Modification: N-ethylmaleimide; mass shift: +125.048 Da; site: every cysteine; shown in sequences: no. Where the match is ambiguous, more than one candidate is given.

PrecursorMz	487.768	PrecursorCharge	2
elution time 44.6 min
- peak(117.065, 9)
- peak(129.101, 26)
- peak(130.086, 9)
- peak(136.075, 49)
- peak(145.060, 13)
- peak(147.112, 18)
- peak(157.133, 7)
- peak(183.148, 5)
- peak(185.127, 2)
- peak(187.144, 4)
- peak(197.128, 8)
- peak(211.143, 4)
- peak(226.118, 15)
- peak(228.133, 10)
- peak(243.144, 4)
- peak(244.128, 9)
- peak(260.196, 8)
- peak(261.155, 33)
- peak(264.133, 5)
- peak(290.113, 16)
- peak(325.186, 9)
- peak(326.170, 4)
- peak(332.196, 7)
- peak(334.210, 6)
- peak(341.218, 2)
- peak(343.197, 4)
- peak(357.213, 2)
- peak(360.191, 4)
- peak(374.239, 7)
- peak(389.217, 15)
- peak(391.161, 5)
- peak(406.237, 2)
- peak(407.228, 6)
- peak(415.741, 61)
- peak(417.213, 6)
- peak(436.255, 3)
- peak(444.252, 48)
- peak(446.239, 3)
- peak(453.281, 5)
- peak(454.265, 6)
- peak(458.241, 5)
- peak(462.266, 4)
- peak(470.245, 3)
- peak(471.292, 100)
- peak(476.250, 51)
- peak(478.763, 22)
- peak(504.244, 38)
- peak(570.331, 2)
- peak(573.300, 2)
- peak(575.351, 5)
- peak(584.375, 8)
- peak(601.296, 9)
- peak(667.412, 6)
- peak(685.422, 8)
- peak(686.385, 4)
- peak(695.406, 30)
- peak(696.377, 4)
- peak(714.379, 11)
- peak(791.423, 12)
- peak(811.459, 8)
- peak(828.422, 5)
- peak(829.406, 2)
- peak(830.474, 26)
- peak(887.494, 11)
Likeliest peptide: SGYT(-h2o)LPINK
Est. probability: 70%
Measured neutral mass: 973.521 Da
Assigned peaks:
- peak(117.065, 9) [a2]
- peak(129.101, 26) [y1-H2O]
- peak(130.086, 9) [y1-NH3]
- peak(136.075, 49) [imm(Y)]
- peak(145.060, 13) [b2]
- peak(147.112, 18) [y1]
- peak(157.133, 7) [unassigned]
- peak(183.148, 5) [LP-CO internal]
- peak(185.127, 2) [unassigned]
- peak(187.144, 4) [unassigned]
- peak(197.128, 8) [T(-h2o)L internal]
- peak(211.143, 4) [LP internal]
- peak(226.118, 15) [unassigned]
- peak(228.133, 10) [IN internal]
- peak(243.144, 4) [y2-H2O]
- peak(244.128, 9) [y2-NH3]
- peak(260.196, 8) [unassigned]
- peak(261.155, 33) [y2]
- peak(264.133, 5) [unassigned]
- peak(290.113, 16) [b3-H2O]
- peak(325.186, 9) [PIN internal]
- peak(326.170, 4) [unassigned]
- peak(332.196, 7) [unassigned]
- peak(334.210, 6) [y6++]
- peak(341.218, 2) [unassigned]
- peak(343.197, 4) [unassigned]
- peak(357.213, 2) [y3-NH3]
- peak(360.191, 4) [YT(-h2o)L internal]
- peak(374.239, 7) [y3]
- peak(389.217, 15) [unassigned]
- peak(391.161, 5) [b4]
- peak(406.237, 2) [unassigned]
- peak(407.228, 6) [y7-NH3++]
- peak(415.741, 61) [y7++]
- peak(417.213, 6) [GYT(-h2o)L internal]
- peak(436.255, 3) [unassigned]
- peak(444.252, 48) [y8++]
- peak(446.239, 3) [unassigned]
- peak(453.281, 5) [y4-H2O]
- peak(454.265, 6) [y4-NH3]
- peak(458.241, 5) [unassigned]
- peak(462.266, 4) [unassigned]
- peak(470.245, 3) [unassigned]
- peak(471.292, 100) [y4]
- peak(476.250, 51) [a5]
- peak(478.763, 22) [precursor-H2O++]
- peak(504.244, 38) [b5]
- peak(570.331, 2) [unassigned]
- peak(573.300, 2) [a6]
- peak(575.351, 5) [unassigned]
- peak(584.375, 8) [y5]
- peak(601.296, 9) [b6]
- peak(667.412, 6) [y6]
- peak(685.422, 8) [unassigned]
- peak(686.385, 4) [a7]
- peak(695.406, 30) [unassigned]
- peak(696.377, 4) [unassigned]
- peak(714.379, 11) [b7]
- peak(791.423, 12) [unassigned]
- peak(811.459, 8) [unassigned]
- peak(828.422, 5) [b8]
- peak(829.406, 2) [unassigned]
- peak(830.474, 26) [y7]
- peak(887.494, 11) [y8]

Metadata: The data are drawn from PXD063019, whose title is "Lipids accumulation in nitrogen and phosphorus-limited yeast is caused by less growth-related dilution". Species in the dataset: Yarrowia lipolytica and Rhodotorula toruloides. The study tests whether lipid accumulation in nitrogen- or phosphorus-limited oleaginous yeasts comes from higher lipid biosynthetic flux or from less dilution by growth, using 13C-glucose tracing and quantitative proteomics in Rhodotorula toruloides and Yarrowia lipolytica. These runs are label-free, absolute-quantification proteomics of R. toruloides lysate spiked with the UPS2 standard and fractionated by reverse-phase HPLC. Experimental condition: strain: IFO0880; material: cells; method: label-free data-dependent acquisition, Orbitrap Fusion Lumos. The protein sample was treated with trypsin for digestion. MS/MS fragmentation: HCD.